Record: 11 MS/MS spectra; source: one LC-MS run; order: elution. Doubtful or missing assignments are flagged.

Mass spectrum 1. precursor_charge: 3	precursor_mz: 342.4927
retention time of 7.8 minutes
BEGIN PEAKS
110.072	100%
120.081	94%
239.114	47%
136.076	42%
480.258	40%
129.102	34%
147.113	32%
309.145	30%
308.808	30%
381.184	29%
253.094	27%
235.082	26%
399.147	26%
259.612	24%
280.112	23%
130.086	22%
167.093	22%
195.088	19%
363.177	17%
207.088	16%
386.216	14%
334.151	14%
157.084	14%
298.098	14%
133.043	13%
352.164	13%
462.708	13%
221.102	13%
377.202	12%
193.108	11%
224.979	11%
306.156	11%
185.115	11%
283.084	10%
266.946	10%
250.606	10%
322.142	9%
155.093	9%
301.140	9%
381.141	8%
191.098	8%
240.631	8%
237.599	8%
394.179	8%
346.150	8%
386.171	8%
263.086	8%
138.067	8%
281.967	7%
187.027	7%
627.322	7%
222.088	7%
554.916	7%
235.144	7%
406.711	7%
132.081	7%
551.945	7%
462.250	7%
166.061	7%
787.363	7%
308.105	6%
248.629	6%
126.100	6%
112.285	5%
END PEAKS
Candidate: THC[Carbamidomethyl]FVD[Dehydrated]HK - probable, 90%
Explained intensity: 63%
Peak assignments:
m/z 110.072: immonium H
m/z 120.081: immonium F
m/z 129.102: y1-18
m/z 130.086: y1-17
m/z 133.043: immonium C(cam)
m/z 147.113: y1
m/z 191.098: y3(2+)
m/z 207.088: internal D[Dehydrated]H-28
m/z 221.102: b2-18
m/z 235.082: internal D[Dehydrated]H
m/z 239.114: b2
m/z 240.631: y4(2+)
m/z 280.112: internal C[Carbamidomethyl]F-28
m/z 298.098: internal HC[Carbamidomethyl]
m/z 308.105: internal C[Carbamidomethyl]F
m/z 308.808: y7(3+)
m/z 309.145: y7(3+)+i
m/z 334.151: internal VD[Dehydrated]H
m/z 363.177: y3-18
m/z 381.141: b3-18
m/z 381.184: y3
m/z 394.179: y6(2+)
m/z 399.147: b3
m/z 462.250: y4-18
m/z 462.708: y7(2+)
m/z 480.258: y4
m/z 627.322: y5
m/z 787.363: y6

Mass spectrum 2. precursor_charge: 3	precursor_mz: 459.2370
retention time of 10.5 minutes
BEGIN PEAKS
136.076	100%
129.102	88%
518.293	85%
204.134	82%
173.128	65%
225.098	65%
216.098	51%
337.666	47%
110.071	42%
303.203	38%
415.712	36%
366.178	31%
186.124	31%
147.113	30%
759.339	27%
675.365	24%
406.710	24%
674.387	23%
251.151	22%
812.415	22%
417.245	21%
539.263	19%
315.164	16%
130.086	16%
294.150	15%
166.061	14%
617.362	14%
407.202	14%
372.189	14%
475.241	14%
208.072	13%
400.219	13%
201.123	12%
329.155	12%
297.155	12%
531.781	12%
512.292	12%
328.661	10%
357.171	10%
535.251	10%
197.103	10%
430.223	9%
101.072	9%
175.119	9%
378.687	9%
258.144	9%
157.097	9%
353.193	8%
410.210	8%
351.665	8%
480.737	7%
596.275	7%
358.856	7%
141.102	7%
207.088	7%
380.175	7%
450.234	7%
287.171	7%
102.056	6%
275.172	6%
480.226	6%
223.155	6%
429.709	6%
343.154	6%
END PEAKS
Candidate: SHKGEYGVTNVGK - secure, 99%
Explained intensity: 69%
Peak assignments:
m/z 102.056: immonium E
m/z 110.071: immonium H
m/z 129.102: y1-18
m/z 130.086: y1-17
m/z 136.076: immonium Y
m/z 147.113: y1
m/z 157.097: internal GV
m/z 173.128: internal VT-28
m/z 186.124: y2-18
m/z 197.103: a2
m/z 201.123: internal VT
m/z 204.134: y2
m/z 207.088: b2-18
m/z 216.098: internal TN
m/z 225.098: b2
m/z 258.144: internal GVT
m/z 297.155: internal KGE-18
m/z 303.203: y3
m/z 315.164: internal KGE
m/z 343.154: b6-17(2+)
m/z 351.665: b6(2+)
m/z 353.193: b3
m/z 372.189: internal GVTN
m/z 380.175: b7(2+)
m/z 400.219: y4-17
m/z 410.210: b4
m/z 417.245: y4
m/z 429.709: b8(2+)
m/z 430.223: y12(3+)
m/z 518.293: y5
m/z 539.263: b5
m/z 617.362: y6
m/z 674.387: y7
m/z 759.339: b7

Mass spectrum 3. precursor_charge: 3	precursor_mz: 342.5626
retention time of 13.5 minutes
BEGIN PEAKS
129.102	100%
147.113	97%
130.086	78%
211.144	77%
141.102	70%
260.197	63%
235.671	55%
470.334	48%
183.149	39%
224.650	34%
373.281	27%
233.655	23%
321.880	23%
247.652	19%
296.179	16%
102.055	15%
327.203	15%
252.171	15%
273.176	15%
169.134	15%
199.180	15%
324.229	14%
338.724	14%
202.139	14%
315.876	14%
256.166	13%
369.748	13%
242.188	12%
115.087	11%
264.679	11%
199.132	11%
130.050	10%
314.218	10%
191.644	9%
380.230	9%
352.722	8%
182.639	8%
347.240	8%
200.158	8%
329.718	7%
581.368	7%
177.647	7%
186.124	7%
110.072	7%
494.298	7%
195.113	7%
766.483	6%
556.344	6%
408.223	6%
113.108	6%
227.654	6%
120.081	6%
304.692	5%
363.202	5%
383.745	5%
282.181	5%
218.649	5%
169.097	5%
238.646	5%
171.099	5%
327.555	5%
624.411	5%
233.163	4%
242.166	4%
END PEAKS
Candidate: K[Carbamidomethyl]KLEPLIK - favoured, 65%
Peak assignments:
m/z 102.055: immonium E
m/z 129.102: y1-18
m/z 130.086: y1-17
m/z 147.113: y1
m/z 235.671: y4(2+)
m/z 242.188: y2-18
m/z 260.197: y2
m/z 314.218: b2
m/z 324.229: internal PLI
m/z 327.203: b5(2+)
m/z 373.281: y3
m/z 383.745: b6(2+)
m/z 470.334: y4
m/z 556.344: b4
m/z 581.368: y5-18
m/z 766.483: b6

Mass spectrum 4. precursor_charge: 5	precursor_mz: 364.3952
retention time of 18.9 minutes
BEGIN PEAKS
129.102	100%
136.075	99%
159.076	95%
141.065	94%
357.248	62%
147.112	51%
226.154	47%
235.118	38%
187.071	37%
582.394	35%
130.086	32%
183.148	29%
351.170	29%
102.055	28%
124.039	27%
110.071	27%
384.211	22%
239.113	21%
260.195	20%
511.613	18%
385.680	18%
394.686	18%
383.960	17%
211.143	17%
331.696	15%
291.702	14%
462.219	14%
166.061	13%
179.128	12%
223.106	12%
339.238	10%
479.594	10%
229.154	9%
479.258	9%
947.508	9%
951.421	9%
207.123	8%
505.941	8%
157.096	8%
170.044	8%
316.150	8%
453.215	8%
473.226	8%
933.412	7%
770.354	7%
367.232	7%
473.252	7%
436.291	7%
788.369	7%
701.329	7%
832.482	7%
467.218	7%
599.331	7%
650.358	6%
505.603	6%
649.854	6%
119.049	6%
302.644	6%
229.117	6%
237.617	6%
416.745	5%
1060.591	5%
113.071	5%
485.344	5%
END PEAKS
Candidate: VGEPHTHLDSYPKPLK - favoured, 75%
Peak assignments:
m/z 102.055: immonium E
m/z 110.071: immonium H
m/z 129.102: a2
m/z 130.086: y1-17
m/z 136.075: immonium Y
m/z 147.112: y1
m/z 157.096: b2
m/z 159.076: internal GE-28
m/z 179.128: y3(2+)
m/z 183.148: internal PL-28
m/z 187.071: internal GE
m/z 207.123: internal PH-28
m/z 211.143: internal PL
m/z 226.154: internal PK
m/z 229.117: internal LD
m/z 235.118: internal PH
m/z 239.113: internal HT
m/z 260.195: y2
m/z 291.702: y5(2+)
m/z 316.150: internal LDS
m/z 339.238: y3-18
m/z 357.248: y3
m/z 416.745: y7(2+)
m/z 436.291: internal PKPL
m/z 473.226: internal PHTH
m/z 479.258: y12(3+)
m/z 479.594: y12(3+)+i
m/z 485.344: y4
m/z 511.613: y13(3+)
m/z 582.394: y5
m/z 599.331: y10(2+)
m/z 649.854: y11(2+)
m/z 650.358: y11(2+)+i
m/z 701.329: internal PHTHLD
m/z 832.482: y7
m/z 947.508: y8
m/z 1060.591: y9

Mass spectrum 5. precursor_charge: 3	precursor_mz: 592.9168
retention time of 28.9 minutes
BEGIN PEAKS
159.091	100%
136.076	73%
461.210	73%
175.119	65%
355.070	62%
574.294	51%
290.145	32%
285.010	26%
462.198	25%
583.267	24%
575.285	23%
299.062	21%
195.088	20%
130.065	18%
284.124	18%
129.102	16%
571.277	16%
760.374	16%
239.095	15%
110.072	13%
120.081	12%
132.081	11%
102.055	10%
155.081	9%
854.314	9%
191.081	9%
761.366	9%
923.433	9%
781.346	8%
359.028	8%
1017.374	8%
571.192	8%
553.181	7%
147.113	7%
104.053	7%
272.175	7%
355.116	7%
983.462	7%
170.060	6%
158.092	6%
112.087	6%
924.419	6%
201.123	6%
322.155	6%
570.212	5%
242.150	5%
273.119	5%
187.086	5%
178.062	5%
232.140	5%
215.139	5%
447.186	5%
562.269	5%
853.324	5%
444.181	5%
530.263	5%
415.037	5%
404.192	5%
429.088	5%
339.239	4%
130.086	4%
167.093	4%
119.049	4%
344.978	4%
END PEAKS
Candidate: GHC[Carbamidomethyl]N[Deamidated]TPGEYWLGNDR - probable, 95%
Explained intensity: 57%
Peak assignments:
m/z 102.055: immonium E
m/z 110.072: immonium H
m/z 112.087: immonium R-17
m/z 136.076: immonium Y
m/z 155.081: internal PG
m/z 158.092: y1-17
m/z 159.091: immonium W
m/z 167.093: a2
m/z 175.119: y1
m/z 178.062: b3(2+)
m/z 195.088: b2
m/z 273.119: y2-17
m/z 284.124: internal PGE
m/z 290.145: y2
m/z 355.116: b3
m/z 404.192: y3
m/z 444.181: y4-17
m/z 447.186: internal PGEY
m/z 461.210: y4
m/z 553.181: b5-18
m/z 571.192: b5
m/z 574.294: y5
m/z 760.374: y6
m/z 854.314: b8
m/z 923.433: y7
m/z 1017.374: b9

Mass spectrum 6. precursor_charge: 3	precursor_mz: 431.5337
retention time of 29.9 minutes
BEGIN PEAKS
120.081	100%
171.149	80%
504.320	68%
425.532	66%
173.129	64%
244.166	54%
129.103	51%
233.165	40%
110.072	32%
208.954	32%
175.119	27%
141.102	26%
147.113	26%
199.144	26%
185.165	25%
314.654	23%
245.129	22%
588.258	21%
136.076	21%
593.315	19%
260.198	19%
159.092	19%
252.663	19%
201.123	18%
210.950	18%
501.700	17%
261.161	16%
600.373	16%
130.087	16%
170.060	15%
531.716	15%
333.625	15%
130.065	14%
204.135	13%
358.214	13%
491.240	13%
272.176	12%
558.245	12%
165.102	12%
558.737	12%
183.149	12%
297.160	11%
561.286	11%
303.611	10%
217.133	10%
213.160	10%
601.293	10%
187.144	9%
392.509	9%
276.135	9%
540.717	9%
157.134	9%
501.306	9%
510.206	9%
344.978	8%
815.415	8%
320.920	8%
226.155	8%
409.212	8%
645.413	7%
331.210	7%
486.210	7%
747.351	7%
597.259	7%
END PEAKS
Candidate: VLLWDHC[Carbamidomethyl]GVR, carrying a calcium ion in place of two protons (+37.947 Da) at an undetermined site - favoured, 75%
Peak assignments:
m/z 110.072: immonium H
m/z 159.092: immonium W
m/z 175.119: y1
m/z 185.165: a2
m/z 213.160: b2
m/z 314.654: y5(2+)
m/z 331.210: y3
m/z 425.532: precursor-18(3+)
m/z 491.240: y4
m/z 510.206: b8(2+)
m/z 531.716: y8-18(2+)
m/z 540.717: y8(2+)
m/z 588.258: y9-18(2+)
m/z 597.259: y9(2+)

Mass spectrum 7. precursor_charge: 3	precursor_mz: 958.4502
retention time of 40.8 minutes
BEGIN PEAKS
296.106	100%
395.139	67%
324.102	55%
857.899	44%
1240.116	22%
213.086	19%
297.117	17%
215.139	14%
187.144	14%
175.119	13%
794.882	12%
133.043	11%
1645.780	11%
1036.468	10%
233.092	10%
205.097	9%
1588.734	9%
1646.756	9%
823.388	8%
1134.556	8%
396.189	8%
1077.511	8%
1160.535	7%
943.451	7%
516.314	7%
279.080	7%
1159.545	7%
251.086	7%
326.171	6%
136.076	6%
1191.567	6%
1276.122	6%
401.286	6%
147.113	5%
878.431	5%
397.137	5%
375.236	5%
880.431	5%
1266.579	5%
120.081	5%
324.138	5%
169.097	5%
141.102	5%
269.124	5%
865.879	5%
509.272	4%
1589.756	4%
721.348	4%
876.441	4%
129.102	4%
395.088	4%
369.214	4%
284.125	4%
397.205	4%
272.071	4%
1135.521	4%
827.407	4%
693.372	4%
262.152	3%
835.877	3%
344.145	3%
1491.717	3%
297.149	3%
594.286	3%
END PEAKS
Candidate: C[Carbamidomethyl]YAPDIAN[Ammonia-loss]GAVIGPPKDNYNEDDILR - outside chance, 35%
Peak assignments:
m/z 133.043: a1
m/z 136.076: immonium Y
m/z 141.102: internal AP-28
m/z 169.097: internal AP
m/z 175.119: y1
m/z 213.086: internal PD
m/z 284.125: internal APD
m/z 296.106: a2
m/z 297.117: internal AN[Ammonia-loss]GA
m/z 324.102: b2
m/z 326.171: internal PDI
m/z 344.145: internal DDI
m/z 395.139: b3
m/z 397.205: internal APDI
m/z 401.286: y3
m/z 516.314: y4
m/z 794.882: y13(2+)
m/z 823.388: y14(2+)
m/z 1077.511: y20(2+)
m/z 1191.567: y22(2+)
m/z 1240.116: y23(2+)
m/z 1266.579: y10
m/z 1491.717: y12
m/z 1588.734: y13
m/z 1589.756: b16-18
m/z 1645.780: y14

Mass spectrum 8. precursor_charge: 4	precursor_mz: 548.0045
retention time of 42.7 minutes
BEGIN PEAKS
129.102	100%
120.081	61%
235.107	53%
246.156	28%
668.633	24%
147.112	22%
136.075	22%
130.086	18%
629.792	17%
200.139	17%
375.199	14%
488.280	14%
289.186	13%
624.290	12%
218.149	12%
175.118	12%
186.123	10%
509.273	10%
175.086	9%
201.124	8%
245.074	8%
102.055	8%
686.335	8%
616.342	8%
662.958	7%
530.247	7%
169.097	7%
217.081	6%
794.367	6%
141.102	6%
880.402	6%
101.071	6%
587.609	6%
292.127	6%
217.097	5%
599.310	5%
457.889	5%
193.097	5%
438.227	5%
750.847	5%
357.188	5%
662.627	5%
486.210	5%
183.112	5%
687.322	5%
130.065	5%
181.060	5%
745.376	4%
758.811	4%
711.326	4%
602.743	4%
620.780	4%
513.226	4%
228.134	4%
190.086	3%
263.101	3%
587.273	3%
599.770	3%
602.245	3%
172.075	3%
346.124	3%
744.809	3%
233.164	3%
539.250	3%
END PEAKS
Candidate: not identified

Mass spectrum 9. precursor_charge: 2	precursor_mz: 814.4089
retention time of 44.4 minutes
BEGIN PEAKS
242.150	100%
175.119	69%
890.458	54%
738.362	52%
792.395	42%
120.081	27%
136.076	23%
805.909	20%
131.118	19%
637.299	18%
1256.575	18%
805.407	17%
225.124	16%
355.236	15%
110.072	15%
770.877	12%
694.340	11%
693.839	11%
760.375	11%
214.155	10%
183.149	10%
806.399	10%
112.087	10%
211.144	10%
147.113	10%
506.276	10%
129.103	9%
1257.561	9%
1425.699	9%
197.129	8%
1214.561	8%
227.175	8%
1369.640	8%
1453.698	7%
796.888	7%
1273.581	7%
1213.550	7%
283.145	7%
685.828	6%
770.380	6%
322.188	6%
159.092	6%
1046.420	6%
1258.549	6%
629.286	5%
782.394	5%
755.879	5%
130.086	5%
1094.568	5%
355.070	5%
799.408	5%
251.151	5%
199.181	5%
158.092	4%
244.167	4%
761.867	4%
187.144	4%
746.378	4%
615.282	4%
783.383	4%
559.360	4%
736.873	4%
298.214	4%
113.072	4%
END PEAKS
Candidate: IQLPITSDMTPSFR plus a sodium ion in place of a proton (+21.982 Da), site not determined - uncertain, 40%
Peak assignments:
m/z 112.087: immonium R-17
m/z 120.081: immonium F
m/z 158.092: y1-17
m/z 175.119: y1
m/z 183.149: internal LP-28
m/z 211.144: internal LP
m/z 214.155: a2
m/z 225.124: b2-17
m/z 242.150: b2
m/z 322.188: y2
m/z 355.236: b3
m/z 506.276: y4
m/z 637.299: y11(2+)
m/z 693.839: y12(2+)
m/z 694.340: y12(2+)+i
m/z 738.362: y6
m/z 805.407: precursor-18(2+)
m/z 805.909: precursor-17(2+)
m/z 890.458: b8
m/z 1046.420: y9-17
m/z 1256.575: y11-17
m/z 1273.581: y11
m/z 1369.640: y12-17
m/z 1425.699: a13
m/z 1453.698: b13

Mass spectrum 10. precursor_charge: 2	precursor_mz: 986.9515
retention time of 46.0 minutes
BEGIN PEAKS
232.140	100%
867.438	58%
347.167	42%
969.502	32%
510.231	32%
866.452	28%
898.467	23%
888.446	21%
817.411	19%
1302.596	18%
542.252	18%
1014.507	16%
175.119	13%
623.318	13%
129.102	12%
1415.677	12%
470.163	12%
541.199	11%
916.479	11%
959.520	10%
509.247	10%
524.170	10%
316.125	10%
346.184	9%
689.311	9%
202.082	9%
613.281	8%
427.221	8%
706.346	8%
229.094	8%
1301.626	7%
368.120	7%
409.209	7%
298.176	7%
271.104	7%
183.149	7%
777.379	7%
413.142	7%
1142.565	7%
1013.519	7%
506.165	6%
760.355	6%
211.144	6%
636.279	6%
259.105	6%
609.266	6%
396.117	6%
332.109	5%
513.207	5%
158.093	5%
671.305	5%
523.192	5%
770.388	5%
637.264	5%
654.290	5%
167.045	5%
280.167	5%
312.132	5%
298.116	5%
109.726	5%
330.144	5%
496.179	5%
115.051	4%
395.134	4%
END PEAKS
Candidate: GGNSNGALC[Carbamidomethyl]QFPFLYN[Deamidated]GR - secure, 99%
Explained intensity: 52%
Peak assignments:
m/z 115.051: b2
m/z 158.093: y1-17
m/z 175.119: y1
m/z 202.082: internal NS
m/z 229.094: b3
m/z 232.140: y2
m/z 259.105: internal GNS
m/z 298.116: b4-18
m/z 316.125: b4
m/z 330.144: y3-17
m/z 347.167: y3
m/z 413.142: b5-17
m/z 470.163: b6-17
m/z 510.231: y4
m/z 541.199: b7-17
m/z 623.318: y5
m/z 654.290: b8-17
m/z 671.305: b8
m/z 770.388: y6
m/z 867.438: y7
m/z 1014.507: y8
m/z 1142.565: y9
m/z 1302.596: y10
m/z 1415.677: y11

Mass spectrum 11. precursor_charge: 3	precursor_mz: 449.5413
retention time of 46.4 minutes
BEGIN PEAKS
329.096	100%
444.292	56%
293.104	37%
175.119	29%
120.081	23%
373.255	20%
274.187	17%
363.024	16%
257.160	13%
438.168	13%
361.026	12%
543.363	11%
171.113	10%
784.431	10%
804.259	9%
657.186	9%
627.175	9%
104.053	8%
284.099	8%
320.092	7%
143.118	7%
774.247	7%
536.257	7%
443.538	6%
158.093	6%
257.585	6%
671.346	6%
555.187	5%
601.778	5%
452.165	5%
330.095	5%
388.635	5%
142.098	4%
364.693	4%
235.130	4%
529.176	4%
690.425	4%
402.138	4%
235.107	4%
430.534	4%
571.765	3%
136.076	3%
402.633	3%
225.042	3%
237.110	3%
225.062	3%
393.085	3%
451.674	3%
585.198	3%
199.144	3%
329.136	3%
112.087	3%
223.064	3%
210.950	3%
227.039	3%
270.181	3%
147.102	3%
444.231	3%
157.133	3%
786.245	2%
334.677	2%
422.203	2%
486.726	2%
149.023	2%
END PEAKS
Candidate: GSMVEDFVAVVR with a calcium ion in place of two protons (+37.947 Da) (unlocalised) - probable, 90%
Peak assignments:
m/z 104.053: immonium M
m/z 112.087: immonium R-17
m/z 120.081: immonium F
m/z 158.093: y1-17
m/z 175.119: y1
m/z 257.160: y2-17
m/z 270.181: internal VAV
m/z 274.187: y2
m/z 373.255: y3
m/z 422.203: y7(2+)
m/z 430.534: y11(3+)
m/z 443.538: precursor-18(3+)
m/z 444.292: y4
m/z 486.726: y8(2+)
m/z 536.257: y9(2+)
m/z 543.363: y5
m/z 601.778: y10(2+)
m/z 657.186: b6
m/z 690.425: y6
m/z 786.245: b7-18
m/z 804.259: b7

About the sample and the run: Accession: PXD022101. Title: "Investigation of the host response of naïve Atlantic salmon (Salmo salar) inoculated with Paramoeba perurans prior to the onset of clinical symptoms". Sample species: Salmo salar. The sample: material: blood serum. Proteins were subjected to digestion with trypsin. Acquisition details: instrument Q Exactive, fragmentation HCD.